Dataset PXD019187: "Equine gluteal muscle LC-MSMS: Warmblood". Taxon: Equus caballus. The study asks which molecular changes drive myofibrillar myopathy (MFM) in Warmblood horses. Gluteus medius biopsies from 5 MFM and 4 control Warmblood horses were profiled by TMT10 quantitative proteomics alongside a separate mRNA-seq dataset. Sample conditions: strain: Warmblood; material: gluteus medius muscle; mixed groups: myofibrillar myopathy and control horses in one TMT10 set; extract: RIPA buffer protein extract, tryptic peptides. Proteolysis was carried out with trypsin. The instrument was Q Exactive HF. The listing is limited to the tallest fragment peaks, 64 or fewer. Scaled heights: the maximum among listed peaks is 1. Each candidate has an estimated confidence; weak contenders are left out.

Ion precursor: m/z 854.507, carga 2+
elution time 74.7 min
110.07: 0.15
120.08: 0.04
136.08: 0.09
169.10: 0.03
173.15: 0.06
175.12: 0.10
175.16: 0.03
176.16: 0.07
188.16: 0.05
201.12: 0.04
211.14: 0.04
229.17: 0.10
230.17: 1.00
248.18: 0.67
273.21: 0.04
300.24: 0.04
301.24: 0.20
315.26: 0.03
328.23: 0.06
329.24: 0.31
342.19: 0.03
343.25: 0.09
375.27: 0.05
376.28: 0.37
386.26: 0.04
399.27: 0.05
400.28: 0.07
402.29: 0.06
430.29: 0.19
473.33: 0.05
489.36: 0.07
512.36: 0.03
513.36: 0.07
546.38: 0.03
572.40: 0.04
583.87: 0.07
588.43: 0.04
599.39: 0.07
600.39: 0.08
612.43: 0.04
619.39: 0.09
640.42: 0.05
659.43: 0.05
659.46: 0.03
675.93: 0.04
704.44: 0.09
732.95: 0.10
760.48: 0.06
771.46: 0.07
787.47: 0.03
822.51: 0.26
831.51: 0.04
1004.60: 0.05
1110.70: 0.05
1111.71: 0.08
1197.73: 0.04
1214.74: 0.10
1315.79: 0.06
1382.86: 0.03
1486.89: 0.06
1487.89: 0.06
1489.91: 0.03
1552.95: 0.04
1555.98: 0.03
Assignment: [TMT6plex]-VTPIMITSM[Oxidation]LK[TMT6plex] (55%) / [TMT6plex]-VTPIM[Oxidation]ITSMLK[TMT6plex] (45%)
The peaks do not settle the modification site.
Protein match: Titin (TTN, A0A5F5PKC5)
Taxon: Equus caballus
Fragment assignments (best match): 230.17 = intact tag, 301.24 = a1, 329.24 = b1, 342.19 = internal PIM, 376.28 = y1, 402.29 = a2, 430.29 = b2, 489.36 = y2, 572.40 = y3-CH4SO, 612.43 = a4, 640.42 = b4, 659.43 = y4-CH4SO, 760.48 = y5-CH4SO, 771.46 = b5, 822.51 = parent-CH4SO++, 1004.60 = y7-CH4SO, 1214.74 = y9-CH4SO, 1315.79 = y10-CH4SO